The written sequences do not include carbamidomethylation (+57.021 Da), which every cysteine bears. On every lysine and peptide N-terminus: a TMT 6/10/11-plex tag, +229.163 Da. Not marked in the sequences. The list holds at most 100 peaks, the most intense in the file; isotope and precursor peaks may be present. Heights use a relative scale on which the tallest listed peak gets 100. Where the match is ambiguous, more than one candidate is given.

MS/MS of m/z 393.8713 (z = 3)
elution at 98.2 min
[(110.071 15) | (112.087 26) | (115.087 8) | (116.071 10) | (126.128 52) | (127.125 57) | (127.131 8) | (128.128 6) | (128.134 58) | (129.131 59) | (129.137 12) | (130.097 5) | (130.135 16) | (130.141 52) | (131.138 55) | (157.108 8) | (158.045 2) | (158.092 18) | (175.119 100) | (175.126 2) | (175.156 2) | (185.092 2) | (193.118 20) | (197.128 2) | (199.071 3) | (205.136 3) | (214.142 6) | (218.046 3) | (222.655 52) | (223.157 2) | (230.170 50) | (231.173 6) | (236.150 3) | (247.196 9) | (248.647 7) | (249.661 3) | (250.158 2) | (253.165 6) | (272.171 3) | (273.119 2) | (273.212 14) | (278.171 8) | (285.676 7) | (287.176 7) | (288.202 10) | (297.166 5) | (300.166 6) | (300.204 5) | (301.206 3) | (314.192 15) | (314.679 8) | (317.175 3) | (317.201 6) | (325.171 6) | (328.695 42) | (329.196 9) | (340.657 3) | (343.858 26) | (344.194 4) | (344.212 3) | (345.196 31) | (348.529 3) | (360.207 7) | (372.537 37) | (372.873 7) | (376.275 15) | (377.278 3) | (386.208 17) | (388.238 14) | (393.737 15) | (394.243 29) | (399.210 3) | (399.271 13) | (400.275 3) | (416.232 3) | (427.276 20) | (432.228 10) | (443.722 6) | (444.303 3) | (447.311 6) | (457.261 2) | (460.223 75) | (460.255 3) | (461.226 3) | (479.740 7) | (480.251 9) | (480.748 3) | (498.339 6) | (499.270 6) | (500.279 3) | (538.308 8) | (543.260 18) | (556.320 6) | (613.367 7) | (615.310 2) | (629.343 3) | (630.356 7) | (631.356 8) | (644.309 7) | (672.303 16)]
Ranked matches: {"DDM(+15.99)ELRR": 0.90}
Chemical formula: C44[13C]4H83N14[15N]O17S
Calculated mass: 1178.5917 Da
Precursor mass error: +0.3 ppm
Bond coverage: 5 of 6
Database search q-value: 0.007
What each peak is:
Imm-R-NH3: 112.09
reporter: 126.13
reporter: 127.13
reporter: 127.13
reporter: 128.13
reporter: 128.13
reporter: 129.13
reporter: 129.14
reporter: 130.14
reporter: 130.14
reporter: 131.14
y1-H2O+: 157.11
y1-NH3+: 158.09
y1+: 175.12
y3-NH3++: 214.14
y3++: 222.66
y3++ M+1: 223.16
intact tag: 230.17
intact tag M+1: 231.17
y4-H2O++: 278.17
y4++: 287.18
y2-NH3+: 314.19
a1+: 317.20
b1+: 345.20
precursor-CH4SO+++: 372.54
precursor-CH4SO+++ M+1: 372.87
y3-NH3+: 427.28
a2+: 432.23
y3+: 444.30
b2+: 460.22
b2+ M+1: 461.23
b3-CH4SO+: 543.26
y4-NH3+: 556.32
b4-CH4SO+: 672.30

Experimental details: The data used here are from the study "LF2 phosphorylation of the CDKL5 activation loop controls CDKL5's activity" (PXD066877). This sample is of Chlamydomonas reinhardtii origin. Recorded for this sample: method: TMT 6-plex, Q Exactive Plus. The digestion used trypsin. Precursor fragmentation: HCD.